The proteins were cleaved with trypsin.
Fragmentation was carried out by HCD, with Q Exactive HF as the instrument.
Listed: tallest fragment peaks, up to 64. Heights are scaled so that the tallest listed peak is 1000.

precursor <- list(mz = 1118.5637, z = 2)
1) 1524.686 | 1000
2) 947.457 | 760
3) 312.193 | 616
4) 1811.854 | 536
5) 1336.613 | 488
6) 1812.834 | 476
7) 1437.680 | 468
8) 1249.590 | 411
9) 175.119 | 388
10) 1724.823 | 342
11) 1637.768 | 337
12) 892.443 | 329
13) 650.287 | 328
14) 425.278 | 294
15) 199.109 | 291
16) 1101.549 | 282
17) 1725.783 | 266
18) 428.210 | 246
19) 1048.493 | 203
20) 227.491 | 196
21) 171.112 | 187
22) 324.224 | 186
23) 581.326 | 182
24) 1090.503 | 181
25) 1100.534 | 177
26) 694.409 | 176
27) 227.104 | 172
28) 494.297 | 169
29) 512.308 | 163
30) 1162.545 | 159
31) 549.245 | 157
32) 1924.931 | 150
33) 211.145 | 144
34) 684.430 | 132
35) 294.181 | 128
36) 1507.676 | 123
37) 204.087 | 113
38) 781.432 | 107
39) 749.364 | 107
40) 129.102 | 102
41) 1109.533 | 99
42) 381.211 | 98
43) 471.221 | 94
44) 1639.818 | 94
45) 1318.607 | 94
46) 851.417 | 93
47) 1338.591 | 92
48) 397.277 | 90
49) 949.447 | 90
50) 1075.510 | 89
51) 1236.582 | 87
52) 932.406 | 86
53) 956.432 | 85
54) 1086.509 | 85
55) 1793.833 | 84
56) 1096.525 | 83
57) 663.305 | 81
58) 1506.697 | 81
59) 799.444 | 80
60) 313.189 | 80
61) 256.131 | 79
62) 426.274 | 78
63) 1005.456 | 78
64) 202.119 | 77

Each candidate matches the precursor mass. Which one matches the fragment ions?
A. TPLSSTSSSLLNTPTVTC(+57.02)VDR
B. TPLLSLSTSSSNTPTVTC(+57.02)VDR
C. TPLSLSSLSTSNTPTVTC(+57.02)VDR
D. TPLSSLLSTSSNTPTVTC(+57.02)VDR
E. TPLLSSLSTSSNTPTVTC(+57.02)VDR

E, sequence TPLLSSLSTSSNTPTVTC(+57.02)VDR.

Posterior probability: 0.99
Assigned peaks:
* 1524.686 = y14
* 947.457 = y8
* 312.193 = b3
* 1811.854 = y17
* 1336.613 = y12
* 1437.680 = y13
* 1249.590 = y11
* 175.119 = y1
* 1724.823 = y16
* 1637.768 = y15
* 650.287 = y5
* 425.278 = b4
* 199.109 = b2
* 1048.493 = y9
* 171.112 = a2
* 581.326 = b6-H2O
* 694.409 = b7-H2O
* 494.297 = b5-H2O
* 512.308 = b5
* 1162.545 = y10
* 549.245 = y4
* 1924.931 = y18
* 211.145 = PL internal
* 294.181 = b3-H2O
* 1507.676 = y14-NH3
* 781.432 = b8-H2O
* 749.364 = y6
* 1109.533 = precursor-H2O²⁺
* 1318.607 = y12-H2O
* 1793.833 = y17-H2O
* 1506.697 = y14-H2O
* 799.444 = b8